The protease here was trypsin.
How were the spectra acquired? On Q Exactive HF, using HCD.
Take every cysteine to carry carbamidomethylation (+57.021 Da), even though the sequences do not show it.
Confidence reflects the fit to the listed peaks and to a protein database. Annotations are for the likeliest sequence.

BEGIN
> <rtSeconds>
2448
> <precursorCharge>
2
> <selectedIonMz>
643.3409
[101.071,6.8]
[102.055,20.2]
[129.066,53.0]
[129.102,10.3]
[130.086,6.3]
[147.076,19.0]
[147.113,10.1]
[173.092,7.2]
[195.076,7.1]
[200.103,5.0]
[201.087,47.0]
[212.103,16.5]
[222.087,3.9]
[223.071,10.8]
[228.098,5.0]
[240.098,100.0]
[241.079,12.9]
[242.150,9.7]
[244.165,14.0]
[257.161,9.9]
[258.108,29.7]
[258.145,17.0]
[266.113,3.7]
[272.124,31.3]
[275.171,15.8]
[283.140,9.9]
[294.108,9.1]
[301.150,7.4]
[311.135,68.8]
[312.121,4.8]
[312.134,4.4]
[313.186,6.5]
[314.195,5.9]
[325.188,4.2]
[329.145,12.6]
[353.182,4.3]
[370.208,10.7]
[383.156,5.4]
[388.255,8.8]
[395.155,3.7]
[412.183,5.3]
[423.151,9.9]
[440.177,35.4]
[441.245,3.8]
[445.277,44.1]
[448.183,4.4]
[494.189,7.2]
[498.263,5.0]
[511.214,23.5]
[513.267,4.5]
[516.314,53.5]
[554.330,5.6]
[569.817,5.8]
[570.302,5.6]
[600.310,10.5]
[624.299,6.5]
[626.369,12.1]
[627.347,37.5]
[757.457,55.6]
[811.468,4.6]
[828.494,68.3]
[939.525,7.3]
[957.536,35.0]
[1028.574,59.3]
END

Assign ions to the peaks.
240.098 -> b2-H2O | 311.135 -> b3-H2O | 828.494 -> y8 | 1028.574 -> y10 | 757.457 -> y7 | 516.314 -> y5 | 129.066 -> int(AG) | 201.087 -> int(AE) | 445.277 -> y4 | 627.347 -> y6-NH3 | 440.177 -> b4-H2O | 957.536 -> y9 | 272.124 -> int(AEA) | 258.108 -> b2 | 511.214 -> b5-H2O | 102.055 -> a1 | 258.145 -> y2-NH3 | 275.171 -> y2 | 241.079 -> b2-NH3 | 329.145 -> b3 | 370.208 -> int(IQAG) | 129.102 -> y1-H2O | 147.113 -> y1 | 257.161 -> y2-H2O | 242.150 -> int(IQ) | 388.255 -> y3 | 301.150 -> a3 | 939.525 -> y9-H2O | 173.092 -> int(AE-CO) | 101.071 -> immonium Q | 313.186 -> int(AIQ) | 624.299 -> b6-H2O | 130.086 -> y1-NH3 | 569.817 -> y11-H2O^2 | 570.302 -> y11-NH3^2 | 200.103 -> int(QA) | 312.121 -> b3-NH3 | 811.468 -> y8-NH3

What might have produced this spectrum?
#1 EQAEAIQAGLQK (0.99)

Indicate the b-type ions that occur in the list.
b2 and b3.

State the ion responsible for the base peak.
m/z 240.098 is labelled b2-H2O, which refers to the first 2 residues (EQ), charge 1+ after loss of water.